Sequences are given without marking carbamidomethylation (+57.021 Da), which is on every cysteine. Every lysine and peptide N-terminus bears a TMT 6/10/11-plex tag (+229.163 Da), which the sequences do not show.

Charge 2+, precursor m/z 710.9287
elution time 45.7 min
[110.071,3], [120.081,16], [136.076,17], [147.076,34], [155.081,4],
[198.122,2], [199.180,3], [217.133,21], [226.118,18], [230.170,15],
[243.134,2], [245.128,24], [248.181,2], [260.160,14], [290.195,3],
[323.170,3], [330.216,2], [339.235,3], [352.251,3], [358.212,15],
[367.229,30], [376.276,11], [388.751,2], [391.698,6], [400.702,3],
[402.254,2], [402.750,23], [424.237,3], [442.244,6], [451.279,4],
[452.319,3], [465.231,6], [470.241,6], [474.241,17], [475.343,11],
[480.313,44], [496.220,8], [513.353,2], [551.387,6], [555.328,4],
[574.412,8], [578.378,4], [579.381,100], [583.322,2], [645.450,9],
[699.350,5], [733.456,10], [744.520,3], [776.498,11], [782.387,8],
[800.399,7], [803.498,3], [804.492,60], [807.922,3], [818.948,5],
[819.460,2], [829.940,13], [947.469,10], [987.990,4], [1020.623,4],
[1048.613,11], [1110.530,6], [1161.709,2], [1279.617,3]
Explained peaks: 110.071 = immonium H, 120.081 = immonium F, 147.076 = y1+, 155.081 = int(PG), 217.133 = int(PF-CO), 226.118 = int(PGA), 230.170 = intact tag, 243.134 = y2-NH3+, 245.128 = int(PF), 260.160 = y2+, 323.170 = int(PGAP), 339.235 = a1+, 358.212 = int(PFL), 367.229 = b1+, 402.750 = b6++, 451.279 = b7++, 452.319 = a2+, 470.241 = int(PGAPF), 480.313 = b2+, 551.387 = a3+, 579.381 = b3+, 583.322 = int(PGAPFL), 733.456 = b5+, 776.498 = a6+, 804.492 = b6+, 1020.623 = a8+, 1048.613 = b8+
Sequence: HLVPGAPFLLQ 99%
Mods: only the fixed ones | Elemental formula: C66[13C]4H110N15[15N]O15 | Theoretical neutral mass: 1419.8441 Da | Error: -0.9 ppm | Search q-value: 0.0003 | Neutral mass: 1419.843 Da | Termini: one end was not made by the enzyme | Order not fixed by the main ion series: P4-G5

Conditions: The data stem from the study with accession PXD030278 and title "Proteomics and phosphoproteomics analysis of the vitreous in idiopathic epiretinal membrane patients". This one is from Homo sapiens. Recorded for this sample: material: vitreous humor. Digestion was done with trypsin. MS2 spectra: HCD, acquired on Orbitrap Exploris 480.